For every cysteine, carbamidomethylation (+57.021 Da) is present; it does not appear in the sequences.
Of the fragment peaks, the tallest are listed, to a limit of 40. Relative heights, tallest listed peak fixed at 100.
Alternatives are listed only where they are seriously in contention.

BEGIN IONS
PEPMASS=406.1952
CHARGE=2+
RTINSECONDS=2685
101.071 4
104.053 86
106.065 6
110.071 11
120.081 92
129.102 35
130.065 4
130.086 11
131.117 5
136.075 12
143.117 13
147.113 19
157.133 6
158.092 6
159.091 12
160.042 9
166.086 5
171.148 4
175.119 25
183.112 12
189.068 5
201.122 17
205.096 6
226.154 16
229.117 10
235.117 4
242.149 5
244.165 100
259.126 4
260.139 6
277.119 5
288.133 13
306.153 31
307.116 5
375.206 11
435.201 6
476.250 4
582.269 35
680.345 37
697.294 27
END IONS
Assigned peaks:
  147.113 y1 +K
  244.165 y2 +P
  375.206 y3 +M
  476.250 y4 +T
  680.345 y6 +GF
  189.068 b2 +MG
  129.102 y1-H2O
  130.086 y1-NH3
  226.154 y2-H2O
  205.096 internal GF
  104.053 Imm-M
  120.081 Imm-F
Proposed peptide: MGFTMPK
Estimated probability: 0.99
Not ruled out: none close
PTMs: none | Molecular formula: C36H58N8O9S2 | Monoisotopic mass: 810.3768 Da | Precursor mass error: -1.2 ppm | Share of listed intensity explained: 58% | Backbone bonds with an ion: 6 of 6 | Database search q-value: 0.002 | Order taken from the database: none

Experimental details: Peptides were generated by digestion with trypsin. Note that the instrument was Q Exactive.